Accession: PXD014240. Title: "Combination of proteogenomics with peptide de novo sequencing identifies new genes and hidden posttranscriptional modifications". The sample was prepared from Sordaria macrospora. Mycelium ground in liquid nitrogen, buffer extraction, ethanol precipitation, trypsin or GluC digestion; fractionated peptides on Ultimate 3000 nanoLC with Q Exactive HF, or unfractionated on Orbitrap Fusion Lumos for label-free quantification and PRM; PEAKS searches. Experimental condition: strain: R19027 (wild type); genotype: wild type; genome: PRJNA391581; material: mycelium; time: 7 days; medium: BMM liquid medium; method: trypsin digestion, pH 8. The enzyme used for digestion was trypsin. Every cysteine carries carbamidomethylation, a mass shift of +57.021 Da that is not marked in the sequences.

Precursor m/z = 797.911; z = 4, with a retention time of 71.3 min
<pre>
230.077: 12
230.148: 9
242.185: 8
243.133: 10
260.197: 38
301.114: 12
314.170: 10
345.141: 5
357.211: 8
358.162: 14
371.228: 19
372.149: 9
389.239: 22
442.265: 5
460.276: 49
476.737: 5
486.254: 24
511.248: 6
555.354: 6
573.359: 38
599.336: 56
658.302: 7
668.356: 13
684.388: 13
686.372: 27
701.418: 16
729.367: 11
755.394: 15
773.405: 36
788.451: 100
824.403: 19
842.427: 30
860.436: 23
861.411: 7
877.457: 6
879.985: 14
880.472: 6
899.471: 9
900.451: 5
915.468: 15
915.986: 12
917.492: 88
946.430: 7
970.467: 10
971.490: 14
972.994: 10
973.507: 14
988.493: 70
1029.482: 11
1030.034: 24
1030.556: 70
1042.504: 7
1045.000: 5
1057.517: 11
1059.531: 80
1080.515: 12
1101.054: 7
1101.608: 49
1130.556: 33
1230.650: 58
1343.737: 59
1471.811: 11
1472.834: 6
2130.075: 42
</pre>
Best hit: KIDELSSSQAANDADATKLEALESQIAELK
Conf.: 0.99
Modifications: none
Chemical formula: C134H226N36O53
Calculated monoisotopic mass: 3187.6096 Da
Share of listed intensity explained: 83%
Protein match: Uncharacterized protein (SMACR_03465, A0A8S8ZXP4)
Residues: 500-529
Measured neutral mass: 3187.615 Da
Ions assigned: 260.197 is y2; 389.239 is y3; 460.276 is y4; 573.359 is y5; 701.418 is y6; 788.451 is y7; 917.492 is y8; 1101.608 is y10; 1230.650 is y11; 1343.737 is y12; 1471.811 is y13; 879.985 is y16++; 972.994 is y18++; 1030.034 is y19++; 2130.075 is y20; 1101.054 is y21++; 242.185 is b2; 357.211 is b3; 486.254 is b4; 599.336 is b5; 686.372 is b6; 773.405 is b7; 860.436 is b8; 988.493 is b9; 1059.531 is b10; 1130.556 is b11; 371.228 is y3-H2O; 442.265 is y4-H2O; 555.354 is y5-H2O; 684.388 is y6-NH3; 899.471 is y8-H2O; 900.451 is y8-NH3; 668.356 is b6-H2O; 755.394 is b7-H2O; 842.427 is b8-H2O; 970.467 is b9-H2O; 1042.504 is b10-NH3; 230.077 is ND internal; 230.148 is TK internal; 243.133 is EL internal; 301.114 is AND internal; 314.170 is LEA internal; 345.141 is ESQ internal; 358.162 is IDE internal; 372.149 is AAND internal